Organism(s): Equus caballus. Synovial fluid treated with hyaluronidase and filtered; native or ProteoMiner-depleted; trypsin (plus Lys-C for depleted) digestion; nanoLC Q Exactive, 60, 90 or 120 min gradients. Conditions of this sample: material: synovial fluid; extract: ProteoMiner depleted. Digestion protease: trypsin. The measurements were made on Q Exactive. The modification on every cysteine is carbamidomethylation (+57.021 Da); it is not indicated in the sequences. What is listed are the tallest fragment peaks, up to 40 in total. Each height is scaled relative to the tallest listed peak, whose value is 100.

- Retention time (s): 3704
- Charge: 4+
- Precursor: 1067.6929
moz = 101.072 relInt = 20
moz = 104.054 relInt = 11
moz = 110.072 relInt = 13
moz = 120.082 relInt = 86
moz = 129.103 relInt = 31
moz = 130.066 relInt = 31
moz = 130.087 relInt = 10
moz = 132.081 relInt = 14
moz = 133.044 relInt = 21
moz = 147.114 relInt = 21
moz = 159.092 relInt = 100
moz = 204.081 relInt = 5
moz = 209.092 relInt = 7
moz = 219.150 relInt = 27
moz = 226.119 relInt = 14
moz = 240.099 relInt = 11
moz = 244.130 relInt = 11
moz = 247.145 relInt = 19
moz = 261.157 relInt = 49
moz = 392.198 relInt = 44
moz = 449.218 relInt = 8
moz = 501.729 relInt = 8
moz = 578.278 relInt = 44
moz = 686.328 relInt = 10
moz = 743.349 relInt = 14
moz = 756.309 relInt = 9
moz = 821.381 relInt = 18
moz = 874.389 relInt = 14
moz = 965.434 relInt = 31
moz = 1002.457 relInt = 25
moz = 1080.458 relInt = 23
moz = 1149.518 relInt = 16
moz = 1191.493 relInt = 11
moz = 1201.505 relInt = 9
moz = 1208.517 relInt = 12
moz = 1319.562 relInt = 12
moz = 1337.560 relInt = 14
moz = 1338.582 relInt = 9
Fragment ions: y1 = 147.114 | y2 = 261.157 | y3 = 392.198 | y4 = 578.278 | y6 = 821.381 | y8 = 965.434 | y9 = 1080.458 | y10 = 1208.517 | y11 = 1337.560 | b2 = 247.145 | b6 = 686.328 | b7 = 743.349 | b8 = 874.389 | b9 = 1002.457 | b9^2 = 501.729 | b10 = 1149.518 | y1-H2O = 129.103 | y1-NH3 = 130.087 | y2-NH3 = 244.130 | y10-NH3 = 1191.493 | a2 = 219.150 | immonium Q = 101.072 | immonium M = 104.054 | immonium H = 110.072 | immonium F = 120.082 | immonium C(cam) = 133.044 | immonium W = 159.092
Shortlist:
1. VFTSHNGMQFSTWDNDNDRFEGNCAEQDGSGWWMNK | very likely, 90%
Formula: C182H251N53O62S3 | Calculated mass: 4266.7279 Da | Matched intensity: 84% | Bonds covered: 15 of 35 | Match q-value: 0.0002 | Protein: Fibrinogen gamma chain (FGG, F6W2Y1) | Organism: Equus caballus